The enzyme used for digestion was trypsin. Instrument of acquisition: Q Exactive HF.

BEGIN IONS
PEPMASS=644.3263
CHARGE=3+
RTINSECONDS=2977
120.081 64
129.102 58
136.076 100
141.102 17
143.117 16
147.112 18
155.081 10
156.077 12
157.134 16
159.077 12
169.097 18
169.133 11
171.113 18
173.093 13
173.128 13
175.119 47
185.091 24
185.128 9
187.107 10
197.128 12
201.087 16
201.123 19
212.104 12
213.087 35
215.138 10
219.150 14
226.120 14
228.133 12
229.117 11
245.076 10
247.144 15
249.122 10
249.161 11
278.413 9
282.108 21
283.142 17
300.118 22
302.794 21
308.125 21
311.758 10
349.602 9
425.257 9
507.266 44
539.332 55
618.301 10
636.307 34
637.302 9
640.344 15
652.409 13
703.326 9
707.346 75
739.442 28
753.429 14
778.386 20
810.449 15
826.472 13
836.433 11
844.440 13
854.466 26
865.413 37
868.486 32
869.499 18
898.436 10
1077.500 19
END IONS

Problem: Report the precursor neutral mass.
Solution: Neutral mass = 3 × (m/z − 1.00728) = 1929.957 Da.

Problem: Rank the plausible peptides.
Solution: APSIRDITPDSAAEFNAR
Probability: 99%

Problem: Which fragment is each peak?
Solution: F immonium = 120.081; a2 = 141.102; b2 = 169.097; y1 = 175.119; a3 = 228.133; PDS-H2O internal = 282.108; PDS internal = 300.118; y4 = 507.266; y5-H2O = 618.301; y5 = 636.307; y12-H2O²⁺ = 637.302; b6 = 640.344; y6 = 707.346; b7 = 753.429; y7 = 778.386; b8 = 854.466; y8 = 865.413; y10 = 1077.500

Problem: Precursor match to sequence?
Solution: The m/z calculates to 644.3254, so the error is +1.4 ppm.

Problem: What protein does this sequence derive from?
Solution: NIPSNAP family protein (ABL_07329, A0A100INW5, Aspergillus niger), residues 26 to 43; it is shared, with other genes numbering 3.